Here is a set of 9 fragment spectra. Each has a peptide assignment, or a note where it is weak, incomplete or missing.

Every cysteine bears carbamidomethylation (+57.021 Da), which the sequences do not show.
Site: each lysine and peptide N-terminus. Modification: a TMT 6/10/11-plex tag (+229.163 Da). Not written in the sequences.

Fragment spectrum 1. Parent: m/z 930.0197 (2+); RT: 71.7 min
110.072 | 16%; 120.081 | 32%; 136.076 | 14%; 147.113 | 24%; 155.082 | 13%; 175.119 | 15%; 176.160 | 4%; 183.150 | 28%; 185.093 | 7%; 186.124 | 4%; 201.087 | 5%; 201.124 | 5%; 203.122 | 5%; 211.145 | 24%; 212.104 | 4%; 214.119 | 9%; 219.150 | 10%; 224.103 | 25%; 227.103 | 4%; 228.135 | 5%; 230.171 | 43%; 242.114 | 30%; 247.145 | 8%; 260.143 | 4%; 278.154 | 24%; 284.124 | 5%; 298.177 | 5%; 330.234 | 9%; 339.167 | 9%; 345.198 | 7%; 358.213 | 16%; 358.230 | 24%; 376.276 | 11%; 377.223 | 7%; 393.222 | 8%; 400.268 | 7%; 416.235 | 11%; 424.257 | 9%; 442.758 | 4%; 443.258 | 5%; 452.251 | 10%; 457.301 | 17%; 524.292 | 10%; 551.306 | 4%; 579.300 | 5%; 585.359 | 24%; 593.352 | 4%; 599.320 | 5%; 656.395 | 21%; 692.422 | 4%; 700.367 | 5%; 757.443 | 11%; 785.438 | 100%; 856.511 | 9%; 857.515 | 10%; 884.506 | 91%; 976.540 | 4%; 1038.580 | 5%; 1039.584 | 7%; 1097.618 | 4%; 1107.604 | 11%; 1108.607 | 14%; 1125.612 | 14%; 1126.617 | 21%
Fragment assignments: none
Assignment: no confident match
Precursor neutral mass: 1858.025 Da

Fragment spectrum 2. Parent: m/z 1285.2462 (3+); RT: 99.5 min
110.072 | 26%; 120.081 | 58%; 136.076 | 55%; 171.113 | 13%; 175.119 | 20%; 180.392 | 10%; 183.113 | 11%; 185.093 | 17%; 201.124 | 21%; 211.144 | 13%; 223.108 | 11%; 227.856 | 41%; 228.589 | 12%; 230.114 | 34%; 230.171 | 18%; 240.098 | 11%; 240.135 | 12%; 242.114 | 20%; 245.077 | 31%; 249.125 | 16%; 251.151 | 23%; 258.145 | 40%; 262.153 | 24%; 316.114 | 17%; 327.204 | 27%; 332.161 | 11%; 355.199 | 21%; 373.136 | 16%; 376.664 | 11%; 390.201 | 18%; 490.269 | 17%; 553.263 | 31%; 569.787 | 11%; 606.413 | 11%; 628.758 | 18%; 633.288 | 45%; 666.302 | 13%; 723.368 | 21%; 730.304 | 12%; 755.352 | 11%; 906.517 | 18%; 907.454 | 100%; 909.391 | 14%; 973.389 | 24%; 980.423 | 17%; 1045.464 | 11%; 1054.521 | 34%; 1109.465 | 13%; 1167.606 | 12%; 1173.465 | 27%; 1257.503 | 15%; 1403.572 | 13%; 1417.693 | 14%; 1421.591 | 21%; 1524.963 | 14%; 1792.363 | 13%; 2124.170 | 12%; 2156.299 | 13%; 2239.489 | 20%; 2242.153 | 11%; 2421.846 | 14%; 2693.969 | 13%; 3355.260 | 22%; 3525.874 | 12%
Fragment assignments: none
Assignment: no reliable match
Precursor neutral mass: 3852.717 Da

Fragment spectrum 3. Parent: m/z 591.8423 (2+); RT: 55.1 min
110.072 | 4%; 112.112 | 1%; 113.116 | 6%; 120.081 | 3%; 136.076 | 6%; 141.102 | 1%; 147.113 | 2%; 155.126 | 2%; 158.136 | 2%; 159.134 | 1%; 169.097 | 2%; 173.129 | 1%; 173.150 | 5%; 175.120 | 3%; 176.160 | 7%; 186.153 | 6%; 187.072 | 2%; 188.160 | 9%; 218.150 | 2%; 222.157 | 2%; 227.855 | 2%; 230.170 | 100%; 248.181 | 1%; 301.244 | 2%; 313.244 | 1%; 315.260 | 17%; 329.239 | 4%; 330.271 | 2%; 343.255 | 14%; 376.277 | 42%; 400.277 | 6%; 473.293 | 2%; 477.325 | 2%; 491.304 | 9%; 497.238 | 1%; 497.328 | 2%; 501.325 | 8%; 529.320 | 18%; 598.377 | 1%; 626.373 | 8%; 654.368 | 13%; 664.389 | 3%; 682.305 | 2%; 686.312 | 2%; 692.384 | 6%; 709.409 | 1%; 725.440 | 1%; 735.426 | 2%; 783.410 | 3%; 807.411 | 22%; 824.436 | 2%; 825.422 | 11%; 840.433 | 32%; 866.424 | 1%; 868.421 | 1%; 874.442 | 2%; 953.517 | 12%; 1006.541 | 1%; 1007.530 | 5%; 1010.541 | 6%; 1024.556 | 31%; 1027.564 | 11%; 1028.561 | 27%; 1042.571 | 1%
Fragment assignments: Imm-H = 110.072; y1 = 175.120; intact tag = 230.170; a1 = 315.260; b1 = 343.255; b2 = 400.277; a3 = 501.325; b3 = 529.320; y5 = 654.368; y6 = 783.410; y7 = 840.433
Assignment: IGEHQITR
Posterior probability: 0.35
Precursor neutral mass: 1181.670 Da

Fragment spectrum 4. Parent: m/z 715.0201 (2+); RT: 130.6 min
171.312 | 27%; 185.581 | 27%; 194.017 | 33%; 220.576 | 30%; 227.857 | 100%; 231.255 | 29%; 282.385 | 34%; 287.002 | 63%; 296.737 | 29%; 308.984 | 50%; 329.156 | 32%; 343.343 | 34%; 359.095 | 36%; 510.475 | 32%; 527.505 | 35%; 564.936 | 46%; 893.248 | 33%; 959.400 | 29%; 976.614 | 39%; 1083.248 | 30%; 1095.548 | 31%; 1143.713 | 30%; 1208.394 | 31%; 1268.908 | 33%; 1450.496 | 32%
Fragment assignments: none
Assignment: unidentified
Precursor neutral mass: 1428.026 Da

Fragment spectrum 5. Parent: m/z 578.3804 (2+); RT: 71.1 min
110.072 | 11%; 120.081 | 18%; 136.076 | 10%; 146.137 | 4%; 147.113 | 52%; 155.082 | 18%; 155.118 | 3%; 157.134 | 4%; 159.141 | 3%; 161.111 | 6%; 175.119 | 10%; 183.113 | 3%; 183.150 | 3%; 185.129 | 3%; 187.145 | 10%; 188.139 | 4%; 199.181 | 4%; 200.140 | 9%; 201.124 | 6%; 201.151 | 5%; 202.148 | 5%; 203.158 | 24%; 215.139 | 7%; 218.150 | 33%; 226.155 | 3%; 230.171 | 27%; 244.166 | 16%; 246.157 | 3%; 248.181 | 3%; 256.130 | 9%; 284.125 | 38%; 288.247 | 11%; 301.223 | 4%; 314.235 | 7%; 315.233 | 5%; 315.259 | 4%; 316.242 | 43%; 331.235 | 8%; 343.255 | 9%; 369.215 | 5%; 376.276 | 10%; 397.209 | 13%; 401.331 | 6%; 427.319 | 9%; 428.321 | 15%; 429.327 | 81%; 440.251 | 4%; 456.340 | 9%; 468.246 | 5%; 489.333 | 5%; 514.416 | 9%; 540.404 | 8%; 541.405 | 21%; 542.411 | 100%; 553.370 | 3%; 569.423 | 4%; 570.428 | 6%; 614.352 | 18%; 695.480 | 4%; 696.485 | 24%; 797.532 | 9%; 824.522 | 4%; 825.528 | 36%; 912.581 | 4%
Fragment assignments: none
Assignment: not identified
Precursor neutral mass: 1154.746 Da

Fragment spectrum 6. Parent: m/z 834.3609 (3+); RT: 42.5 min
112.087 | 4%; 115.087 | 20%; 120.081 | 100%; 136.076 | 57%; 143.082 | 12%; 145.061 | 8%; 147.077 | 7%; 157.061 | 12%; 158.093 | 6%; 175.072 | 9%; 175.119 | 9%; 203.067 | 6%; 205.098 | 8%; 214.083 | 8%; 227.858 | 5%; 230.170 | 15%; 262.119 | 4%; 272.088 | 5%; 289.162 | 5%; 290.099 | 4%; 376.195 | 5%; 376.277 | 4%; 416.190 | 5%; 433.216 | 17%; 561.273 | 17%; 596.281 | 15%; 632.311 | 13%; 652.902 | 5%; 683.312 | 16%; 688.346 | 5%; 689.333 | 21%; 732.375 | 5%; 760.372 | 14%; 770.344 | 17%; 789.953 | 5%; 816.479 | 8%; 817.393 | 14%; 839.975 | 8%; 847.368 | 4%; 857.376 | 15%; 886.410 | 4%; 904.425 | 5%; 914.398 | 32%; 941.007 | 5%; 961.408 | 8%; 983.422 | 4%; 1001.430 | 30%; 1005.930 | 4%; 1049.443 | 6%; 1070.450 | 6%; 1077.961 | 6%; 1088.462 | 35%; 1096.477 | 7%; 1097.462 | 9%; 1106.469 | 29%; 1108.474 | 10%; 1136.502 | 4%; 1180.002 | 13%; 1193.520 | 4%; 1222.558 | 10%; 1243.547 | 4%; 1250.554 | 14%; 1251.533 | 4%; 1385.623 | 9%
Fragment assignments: none
Assignment: no confident match
Precursor neutral mass: 2500.061 Da

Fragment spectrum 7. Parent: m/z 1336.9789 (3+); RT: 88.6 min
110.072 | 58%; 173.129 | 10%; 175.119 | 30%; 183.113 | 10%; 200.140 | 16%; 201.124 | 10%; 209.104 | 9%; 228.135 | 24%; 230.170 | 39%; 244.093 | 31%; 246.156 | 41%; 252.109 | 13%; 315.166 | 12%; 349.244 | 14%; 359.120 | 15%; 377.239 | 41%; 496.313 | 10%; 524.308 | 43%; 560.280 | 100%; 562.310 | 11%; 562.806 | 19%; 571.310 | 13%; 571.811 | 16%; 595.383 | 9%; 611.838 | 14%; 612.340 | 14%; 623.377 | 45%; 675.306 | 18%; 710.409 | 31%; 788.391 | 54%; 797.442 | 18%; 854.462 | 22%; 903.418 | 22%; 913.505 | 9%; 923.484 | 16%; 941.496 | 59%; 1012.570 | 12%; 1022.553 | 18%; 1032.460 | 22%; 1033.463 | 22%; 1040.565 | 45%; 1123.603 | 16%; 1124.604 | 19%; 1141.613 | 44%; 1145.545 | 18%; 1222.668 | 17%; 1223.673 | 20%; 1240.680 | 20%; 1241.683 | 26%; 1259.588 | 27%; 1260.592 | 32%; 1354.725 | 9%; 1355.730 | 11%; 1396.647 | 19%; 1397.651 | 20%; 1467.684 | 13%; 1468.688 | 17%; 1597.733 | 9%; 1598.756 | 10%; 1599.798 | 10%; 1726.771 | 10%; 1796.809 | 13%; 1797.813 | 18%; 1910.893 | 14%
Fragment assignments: none
Assignment: no reliable match
Precursor neutral mass: 4007.915 Da

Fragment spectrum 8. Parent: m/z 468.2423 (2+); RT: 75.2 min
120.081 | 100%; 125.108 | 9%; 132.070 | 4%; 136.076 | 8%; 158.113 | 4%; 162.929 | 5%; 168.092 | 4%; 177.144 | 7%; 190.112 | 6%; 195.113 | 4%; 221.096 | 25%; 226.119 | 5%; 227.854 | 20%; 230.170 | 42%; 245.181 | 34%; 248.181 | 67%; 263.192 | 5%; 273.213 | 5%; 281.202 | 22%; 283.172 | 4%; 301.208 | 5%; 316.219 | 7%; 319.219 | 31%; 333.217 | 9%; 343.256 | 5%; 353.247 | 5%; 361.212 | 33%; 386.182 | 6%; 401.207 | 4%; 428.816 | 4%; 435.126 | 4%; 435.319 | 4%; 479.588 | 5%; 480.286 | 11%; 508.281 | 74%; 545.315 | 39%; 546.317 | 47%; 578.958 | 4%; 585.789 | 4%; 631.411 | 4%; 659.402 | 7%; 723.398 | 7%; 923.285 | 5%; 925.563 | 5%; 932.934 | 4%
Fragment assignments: none
Assignment: no peptide assigned
Precursor neutral mass: 934.470 Da

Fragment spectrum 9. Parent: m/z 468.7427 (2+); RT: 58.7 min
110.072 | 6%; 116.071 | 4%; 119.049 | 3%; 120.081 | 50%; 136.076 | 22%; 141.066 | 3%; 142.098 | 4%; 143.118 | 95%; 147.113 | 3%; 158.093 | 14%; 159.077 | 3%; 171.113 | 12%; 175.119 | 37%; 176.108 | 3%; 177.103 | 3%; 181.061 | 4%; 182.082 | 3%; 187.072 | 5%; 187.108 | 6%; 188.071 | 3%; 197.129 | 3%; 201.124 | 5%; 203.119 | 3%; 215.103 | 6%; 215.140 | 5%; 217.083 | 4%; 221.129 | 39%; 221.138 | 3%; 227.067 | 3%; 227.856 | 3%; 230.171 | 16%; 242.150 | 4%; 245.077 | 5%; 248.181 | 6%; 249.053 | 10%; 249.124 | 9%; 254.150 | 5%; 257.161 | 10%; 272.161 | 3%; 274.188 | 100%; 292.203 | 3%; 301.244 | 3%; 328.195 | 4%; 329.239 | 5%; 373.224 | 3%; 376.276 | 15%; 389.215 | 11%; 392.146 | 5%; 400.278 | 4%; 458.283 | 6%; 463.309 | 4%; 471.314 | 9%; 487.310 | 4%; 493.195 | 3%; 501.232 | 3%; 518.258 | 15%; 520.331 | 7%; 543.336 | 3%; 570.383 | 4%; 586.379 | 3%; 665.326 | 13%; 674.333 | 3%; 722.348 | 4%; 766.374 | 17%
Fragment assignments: none
Assignment: no confident match
Precursor neutral mass: 935.471 Da

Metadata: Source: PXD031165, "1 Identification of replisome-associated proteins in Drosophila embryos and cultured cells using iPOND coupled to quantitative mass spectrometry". The sample material stems from Drosophila melanogaster. Experimental condition: extract: iPOND streptavidin pull-down of EdU-labelled nascent chromatin; multiplexed conditions: EdU pulse and thymidine chase replicates. Enzyme used for proteolysis: trypsin. Fragmentation mode: HCD.